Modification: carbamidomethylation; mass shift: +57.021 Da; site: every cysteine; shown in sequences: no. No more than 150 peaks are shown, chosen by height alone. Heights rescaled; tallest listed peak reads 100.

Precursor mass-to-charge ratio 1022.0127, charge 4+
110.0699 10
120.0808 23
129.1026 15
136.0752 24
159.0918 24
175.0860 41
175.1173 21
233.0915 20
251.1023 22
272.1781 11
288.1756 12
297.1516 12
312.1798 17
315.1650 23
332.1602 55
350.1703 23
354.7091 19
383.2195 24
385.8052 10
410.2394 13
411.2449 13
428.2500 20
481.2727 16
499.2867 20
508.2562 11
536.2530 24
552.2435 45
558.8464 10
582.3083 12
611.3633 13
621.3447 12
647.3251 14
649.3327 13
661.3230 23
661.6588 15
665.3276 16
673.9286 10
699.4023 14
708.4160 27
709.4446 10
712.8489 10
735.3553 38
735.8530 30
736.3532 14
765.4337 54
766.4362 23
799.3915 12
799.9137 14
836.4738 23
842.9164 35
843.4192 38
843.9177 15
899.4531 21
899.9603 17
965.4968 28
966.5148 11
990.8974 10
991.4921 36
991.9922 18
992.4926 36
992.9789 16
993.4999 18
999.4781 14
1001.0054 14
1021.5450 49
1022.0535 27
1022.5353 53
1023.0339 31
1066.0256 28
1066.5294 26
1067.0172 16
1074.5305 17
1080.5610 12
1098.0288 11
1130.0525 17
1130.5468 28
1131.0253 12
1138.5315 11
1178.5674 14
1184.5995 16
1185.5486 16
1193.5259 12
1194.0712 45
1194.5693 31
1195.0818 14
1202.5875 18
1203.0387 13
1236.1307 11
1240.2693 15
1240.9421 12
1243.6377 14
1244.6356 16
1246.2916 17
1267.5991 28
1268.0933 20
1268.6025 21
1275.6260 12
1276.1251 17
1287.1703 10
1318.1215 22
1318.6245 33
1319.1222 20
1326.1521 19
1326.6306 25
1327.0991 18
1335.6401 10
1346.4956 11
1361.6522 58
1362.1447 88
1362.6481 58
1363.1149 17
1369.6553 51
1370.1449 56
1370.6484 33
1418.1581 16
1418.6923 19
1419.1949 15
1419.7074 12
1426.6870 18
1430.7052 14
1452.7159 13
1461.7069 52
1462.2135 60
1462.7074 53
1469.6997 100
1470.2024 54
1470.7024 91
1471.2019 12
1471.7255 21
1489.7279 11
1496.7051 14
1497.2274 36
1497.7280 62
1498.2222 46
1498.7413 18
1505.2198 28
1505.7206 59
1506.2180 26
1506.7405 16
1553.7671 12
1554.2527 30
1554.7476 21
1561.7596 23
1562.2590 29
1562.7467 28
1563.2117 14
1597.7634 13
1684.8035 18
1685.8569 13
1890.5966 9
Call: YSVWIGGSILASLSTFQQMWISKQ(deam)EYDEAGPSIVHR
Estimated confidence: unlikely
Lower-ranked matches: YSVWIGGSILASLSTFQ(deam)QMWISKQEYDEAGPSIVHR [unlikely]; YSVWIGGSILASLSTFQQ(deam)MWISKQEYDEAGPSIVHR [unlikely]
Peak identities under the best match:
* 175.1173 = y(1)
* 312.1798 = y(2)
* 611.3633 = y(5)
* 708.4160 = y(6)
* 354.7091 = y(6)++
* 765.4337 = y(7)
* 383.2195 = y(7)++
* 836.4738 = y(8)
* 965.4968 = y(9)
* 1080.5610 = y(10)
* 1275.6260 = y(21)++
* 1326.1521 = y(22)++
* 1369.6553 = y(23)++
* 1469.6997 = y(25)++
* 1505.2198 = y(26)++
* 1561.7596 = y(27)++
* 251.1023 = b(2)
* 350.1703 = b(3)
* 536.2530 = b(4)
* 649.3327 = b(5)
* 999.4781 = y(17)-H2O++
* 1496.7051 = y(26)-NH3++
* 233.0915 = b(2)-H2O
* 332.1602 = b(3)-H2O
* 508.2562 = a(4)
* 315.1650 = internal-IGGS
* 110.0699 = imm. H
* 120.0808 = imm. F
* 136.0752 = imm. Y
* 159.0918 = imm. W
* 766.4362 = y(7) isotope
* 1276.1251 = y(21)++ isotope
* 1470.2024 = y(25)++ isotope
* 1470.7024 = y(25)++ 2nd isotope
* 1471.2019 = y(25)++ 3rd isotope
* 1505.7206 = y(26)++ isotope
* 1506.2180 = y(26)++ 2nd isotope
* 1562.2590 = y(27)++ isotope

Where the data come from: The sample is from Homo sapiens. The enzyme used for digestion was trypsin. Peptides were fragmented with HCD.